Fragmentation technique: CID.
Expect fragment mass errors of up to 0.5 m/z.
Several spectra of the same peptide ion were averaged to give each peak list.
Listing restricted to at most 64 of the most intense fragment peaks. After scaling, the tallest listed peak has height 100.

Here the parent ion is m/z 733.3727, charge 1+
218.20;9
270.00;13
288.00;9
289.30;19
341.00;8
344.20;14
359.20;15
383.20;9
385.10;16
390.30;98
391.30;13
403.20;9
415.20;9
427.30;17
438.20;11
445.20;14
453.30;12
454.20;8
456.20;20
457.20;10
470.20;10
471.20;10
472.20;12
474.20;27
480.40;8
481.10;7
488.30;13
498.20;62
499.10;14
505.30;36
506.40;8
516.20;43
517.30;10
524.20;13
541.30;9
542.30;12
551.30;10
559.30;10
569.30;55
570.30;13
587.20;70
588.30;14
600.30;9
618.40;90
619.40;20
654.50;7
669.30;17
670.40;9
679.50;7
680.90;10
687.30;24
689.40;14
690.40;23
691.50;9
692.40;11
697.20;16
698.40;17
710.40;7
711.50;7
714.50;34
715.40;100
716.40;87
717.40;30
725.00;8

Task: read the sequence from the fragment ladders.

Neutral mass 732.365 Da (precursor m/z 733.3727, 1+).

y ladder as read from the C-terminus, with water plus a proton (19.018) as the base:
y2 218.20: +199.18 = a gap (could be A + K/Q, in either order)
y3 289.30: +71.10 = A
y4 390.30: +101.00 = T
y5 505.30: +115.00 = D
y6 618.40: +113.10 = L/I
The gap from the last y ion to the whole peptide (MH+) is 114.97, which corresponds to D

Start at 1.007 (a proton) and follow the b series from the N-terminus:
b(n) 344.20: +343.19 = a gap of unknown composition
b(n) 445.20: +101.00 = T
b(n) 516.20: +71.00 = A
b(n) 587.20: +71.00 = A
(MH+ - H2O) less the final b ion: 128.16 = K/Q

Calculated mass 732.365 Da; matched peptide DIDTAAK. Caveat: nothing in these steps tells L from I or K from Q.

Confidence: secure
What each peak is: {"y2": 218.20, "y3": 289.30, "y4": 390.30, "y5": 505.30, "y6": 618.40, "b3": 344.20, "b4": 445.20, "b5": 516.20, "b6": 587.20, "b4-H2O": 427.30, "b5-H2O": 498.20, "b6-H2O": 569.30, "a6": 559.30, "a5 or y5-NH3": 488.30, "precursor-H2O": 715.40, "y4 13C": 391.30, "b5-H2O 13C": 499.10, "y5 13C": 506.40, "b5 13C": 517.30, "b6-H2O 13C": 570.30, "b6 13C": 588.30, "y6 13C": 619.40}